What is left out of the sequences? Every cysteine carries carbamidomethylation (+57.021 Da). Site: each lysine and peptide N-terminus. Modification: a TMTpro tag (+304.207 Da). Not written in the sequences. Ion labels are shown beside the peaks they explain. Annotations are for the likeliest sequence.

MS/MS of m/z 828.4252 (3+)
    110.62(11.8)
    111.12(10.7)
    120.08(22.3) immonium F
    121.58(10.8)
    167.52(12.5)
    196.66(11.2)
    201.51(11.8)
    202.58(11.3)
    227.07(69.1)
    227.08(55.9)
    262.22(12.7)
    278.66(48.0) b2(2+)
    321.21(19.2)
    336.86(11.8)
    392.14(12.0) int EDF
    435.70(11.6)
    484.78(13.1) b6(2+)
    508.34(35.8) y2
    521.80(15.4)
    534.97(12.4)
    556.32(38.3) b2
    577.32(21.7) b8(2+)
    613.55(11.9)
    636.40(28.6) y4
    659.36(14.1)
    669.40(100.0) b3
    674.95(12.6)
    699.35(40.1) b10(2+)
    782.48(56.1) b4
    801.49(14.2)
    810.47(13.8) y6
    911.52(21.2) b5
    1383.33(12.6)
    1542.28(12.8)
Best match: HNLLEGGQEDFESSGAGK, probability 0.99
Modifications: only the fixed ones; Elemental formula: C94[13C]14H169N25[15N]4O37; Calculated mass: 2482.2585 Da; Error: -1.9 ppm; Explained intensity: 55%; Backbone bonds with an ion: 10 of 17; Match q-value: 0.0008; Taxon: Homo sapiens; Order not fixed by the main ion series: H1-N2, G7-Q8, E9-D10, F11-E12, G15-A16, G17-K18

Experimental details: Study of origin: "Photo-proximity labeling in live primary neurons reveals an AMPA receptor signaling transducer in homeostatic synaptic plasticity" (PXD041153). Organism(s): Rattus norvegicus. Sample conditions: material: primary neurons. Proteolysis was carried out with trypsin. The data come from Orbitrap Exploris 480. Charge deconvolution was applied to those fragments whose charge was readable.